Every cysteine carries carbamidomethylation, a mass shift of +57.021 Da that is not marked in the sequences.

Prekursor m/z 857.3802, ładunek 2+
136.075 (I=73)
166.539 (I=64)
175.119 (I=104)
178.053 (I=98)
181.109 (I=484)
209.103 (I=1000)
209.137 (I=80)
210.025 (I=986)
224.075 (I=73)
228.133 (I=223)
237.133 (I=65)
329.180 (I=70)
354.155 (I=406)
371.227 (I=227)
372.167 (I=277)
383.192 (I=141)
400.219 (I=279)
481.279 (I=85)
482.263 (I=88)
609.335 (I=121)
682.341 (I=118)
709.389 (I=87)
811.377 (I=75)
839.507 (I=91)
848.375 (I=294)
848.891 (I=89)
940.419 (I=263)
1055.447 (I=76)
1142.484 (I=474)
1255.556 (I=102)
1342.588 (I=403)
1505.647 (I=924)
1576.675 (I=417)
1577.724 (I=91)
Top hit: HAYSISDEESFAMAR
Conf.: secure
Precursor mass error: -0.3 ppm
Explained intensity: 65%
Bonds covered: 10 of 14
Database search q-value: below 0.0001
Protein match: Cysteine synthase B (PA0399, Q9I6A1)
Protein positions: 249-263
Protein's organism: Pseudomonas aeruginosa
Neutral mass: 1712.746 Da
Marked peaks:
136.075 (I=73) (Imm-Y)
166.539 (I=64) (?)
175.119 (I=104) (y1)
178.053 (I=98) (?)
181.109 (I=484) (a2)
209.103 (I=1000) (b2)
209.137 (I=80) (?)
210.025 (I=986) (?)
224.075 (I=73) (?)
228.133 (I=223) (?)
237.133 (I=65) (?)
329.180 (I=70) (?)
354.155 (I=406) (b3-18)
371.227 (I=227) (?)
372.167 (I=277) (b3)
383.192 (I=141) (?)
400.219 (I=279) (?)
481.279 (I=85) (?)
482.263 (I=88) (?)
609.335 (I=121) (?)
682.341 (I=118) (y6)
709.389 (I=87) (?)
811.377 (I=75) (y7)
839.507 (I=91) (?)
848.375 (I=294) (p-18^2+)
848.891 (I=89) (?)
940.419 (I=263) (y8)
1055.447 (I=76) (y9)
1142.484 (I=474) (y10)
1255.556 (I=102) (y11)
1342.588 (I=403) (y12)
1505.647 (I=924) (y13)
1576.675 (I=417) (y14)
1577.724 (I=91) (?)

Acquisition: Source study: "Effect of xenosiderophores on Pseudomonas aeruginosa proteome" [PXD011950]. Organism: Pseudomonas aeruginosa PAO1. Sample conditions: strain: PAO1; material: cell lysate; medium: iron-starvation medium. Proteolysis was carried out with trypsin. Acquisition instrument: Q Exactive.